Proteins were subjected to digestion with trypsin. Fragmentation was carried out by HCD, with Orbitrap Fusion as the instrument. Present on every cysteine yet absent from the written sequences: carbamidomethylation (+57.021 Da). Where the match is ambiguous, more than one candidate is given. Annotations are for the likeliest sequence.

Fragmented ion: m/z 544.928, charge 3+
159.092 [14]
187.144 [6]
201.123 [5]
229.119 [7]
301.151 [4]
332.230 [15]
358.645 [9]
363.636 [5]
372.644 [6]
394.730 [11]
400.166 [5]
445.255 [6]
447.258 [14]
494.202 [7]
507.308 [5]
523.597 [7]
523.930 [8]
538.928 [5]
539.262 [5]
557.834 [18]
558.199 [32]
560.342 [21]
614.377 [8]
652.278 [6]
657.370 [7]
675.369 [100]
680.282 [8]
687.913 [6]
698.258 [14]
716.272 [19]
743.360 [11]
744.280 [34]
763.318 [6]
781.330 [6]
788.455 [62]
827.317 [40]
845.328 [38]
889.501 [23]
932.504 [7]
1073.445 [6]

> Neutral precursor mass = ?
By the relation M = (m/z − 1.00728) × 3, M is 1631.762 Da.

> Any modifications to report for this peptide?
Yes; oxidation on M2.

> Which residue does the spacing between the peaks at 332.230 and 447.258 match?
The separation is 115.028, consistent with aspartate (D) at residue mass 115.027.

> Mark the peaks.
| m/z | ion |
|---|---|
| 332.230 | y3 +GKK |
| 447.258 | y4 +D |
| 560.342 | y5 +I |
| 675.369 | y6 +D |
| 788.455 | y7 +I |
| 394.730 | y7(2+) |
| 889.501 | y8 +T |
| 445.255 | y8(2+) |
| 558.199 | b5 |
| 744.280 | b6 +W |
| 372.644 | b6(2+) |
| 845.328 | b7 +T |
| 1073.445 | b9 +ID |
| 494.202 | b5-CH4SO |
| 680.282 | b6-CH4SO |
| 363.636 | b6-H2O(2+) |
| 781.330 | b7-CH4SO |
| 827.317 | b7-H2O |
| 523.597 | p-CH4SO(3+) |
| 538.928 | p-H2O(3+) |
| 201.123 | internal ID-CO |
| 229.119 | internal ID |
| 301.151 | internal DGK |
| 159.092 | W immonium |
| 523.930 | p-CH4SO(3+) isotope |
| 539.262 | p-H2O(3+) isotope |

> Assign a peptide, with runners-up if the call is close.
HM(ox)GTDWTIDIDGKK (confidence 99%)

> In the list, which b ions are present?
b5, b6, b7 and b9.

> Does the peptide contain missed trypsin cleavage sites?
Cleavage did not occur after K13; the total is 1.

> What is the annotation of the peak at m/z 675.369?
The ion y6 gives the peak at m/z 675.369; it corresponds to the last 6 residues (DIDGKK), charge 1+.

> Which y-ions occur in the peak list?
y3, y4, y5, y6, y7 and y8.